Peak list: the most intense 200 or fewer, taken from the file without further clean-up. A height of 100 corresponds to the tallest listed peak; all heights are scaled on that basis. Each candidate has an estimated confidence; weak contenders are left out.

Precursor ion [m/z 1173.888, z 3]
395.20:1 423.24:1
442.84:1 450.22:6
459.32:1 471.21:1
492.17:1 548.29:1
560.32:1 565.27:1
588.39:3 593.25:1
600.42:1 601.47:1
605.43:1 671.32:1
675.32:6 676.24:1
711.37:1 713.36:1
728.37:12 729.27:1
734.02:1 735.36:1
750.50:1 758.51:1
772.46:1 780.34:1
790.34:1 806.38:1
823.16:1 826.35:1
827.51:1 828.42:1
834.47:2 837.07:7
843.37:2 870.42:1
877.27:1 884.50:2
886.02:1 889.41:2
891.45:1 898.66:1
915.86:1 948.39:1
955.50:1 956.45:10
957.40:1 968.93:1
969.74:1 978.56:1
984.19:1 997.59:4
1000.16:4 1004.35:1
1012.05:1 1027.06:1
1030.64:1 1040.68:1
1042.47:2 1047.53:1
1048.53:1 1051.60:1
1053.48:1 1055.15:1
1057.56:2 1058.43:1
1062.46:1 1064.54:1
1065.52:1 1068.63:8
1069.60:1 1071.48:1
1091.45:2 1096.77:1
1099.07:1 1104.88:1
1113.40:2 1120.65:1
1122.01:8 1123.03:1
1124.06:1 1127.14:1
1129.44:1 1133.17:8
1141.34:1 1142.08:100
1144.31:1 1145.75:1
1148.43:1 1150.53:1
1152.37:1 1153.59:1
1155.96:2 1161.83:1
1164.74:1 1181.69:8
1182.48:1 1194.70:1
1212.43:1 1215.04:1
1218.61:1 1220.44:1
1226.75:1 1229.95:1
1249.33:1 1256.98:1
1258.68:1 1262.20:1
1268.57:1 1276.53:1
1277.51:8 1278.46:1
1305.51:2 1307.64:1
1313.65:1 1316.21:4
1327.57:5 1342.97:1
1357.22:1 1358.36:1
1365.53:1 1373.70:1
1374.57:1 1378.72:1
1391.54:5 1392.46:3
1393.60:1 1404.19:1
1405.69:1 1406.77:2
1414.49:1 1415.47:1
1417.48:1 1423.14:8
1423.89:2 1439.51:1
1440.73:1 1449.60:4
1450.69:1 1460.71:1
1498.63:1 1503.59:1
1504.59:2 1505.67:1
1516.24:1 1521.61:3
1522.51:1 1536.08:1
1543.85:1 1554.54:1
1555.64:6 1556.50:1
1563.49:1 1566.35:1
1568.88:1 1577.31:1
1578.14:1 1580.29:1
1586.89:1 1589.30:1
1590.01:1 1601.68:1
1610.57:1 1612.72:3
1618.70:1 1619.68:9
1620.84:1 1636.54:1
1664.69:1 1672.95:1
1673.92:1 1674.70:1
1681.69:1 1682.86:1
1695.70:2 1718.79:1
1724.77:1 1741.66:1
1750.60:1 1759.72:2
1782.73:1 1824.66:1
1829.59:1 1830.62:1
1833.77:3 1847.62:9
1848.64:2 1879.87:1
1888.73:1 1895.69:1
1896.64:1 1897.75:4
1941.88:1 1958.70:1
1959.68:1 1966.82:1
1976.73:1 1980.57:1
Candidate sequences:
1. (tmt)-IQELNGLALPQHEPNDEDGESDVDWQGER - very high
Modified residues: a TMT 6/10/11-plex tag on the N-terminus
Formula: C146[13C]4H228N41[15N]O56
Theoretical neutral mass: 3518.6389 Da
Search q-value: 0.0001
Protein match: Codanin-1 (CDAN1, Q8IWY9)
Residues: 595-623
Organism: Homo sapiens
Observed mass: 3518.642 Da
Explained peaks: y5 = 675.32 | y5 isotope = 676.24 | b13++ = 837.07 | y7 = 889.41 | b7 = 997.59 | b16++ = 1000.16 | y18++ = 1057.56 | b8 = 1068.63 | b8 isotope = 1069.60 | b9 = 1181.69 | y11 = 1277.51 | y11 isotope = 1278.46 | b22++ = 1316.21 | b11 = 1406.77 | b24++ = 1423.14 | y13 = 1521.61 | y13 isotope = 1522.51 | y14-NH3 = 1619.68 | y14-NH3 isotope = 1620.84 | y16 = 1847.62 | y16 isotope = 1848.64

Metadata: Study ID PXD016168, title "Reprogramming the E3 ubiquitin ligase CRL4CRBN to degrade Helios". The biological material was derived from Homo sapiens. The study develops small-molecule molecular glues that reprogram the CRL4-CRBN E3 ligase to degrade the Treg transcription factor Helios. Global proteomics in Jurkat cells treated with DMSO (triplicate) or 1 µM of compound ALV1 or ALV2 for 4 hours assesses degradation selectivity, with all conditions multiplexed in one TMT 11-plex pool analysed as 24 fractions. Sample conditions: run type: fraction series; strain: Jurkat; material: cells; health: T-cell acute lymphoblastic leukemia cell line; time: 4 hours; tmt channels: vehicle (DMSO) x3, ALV1 1 µM, ALV2 1 µM; fraction: 3. The digestion used trypsin. The instrument in this experiment was Orbitrap Fusion Lumos; ions were fragmented by CID. Fragments were measured at unit resolution, so match them within 0.5 m/z.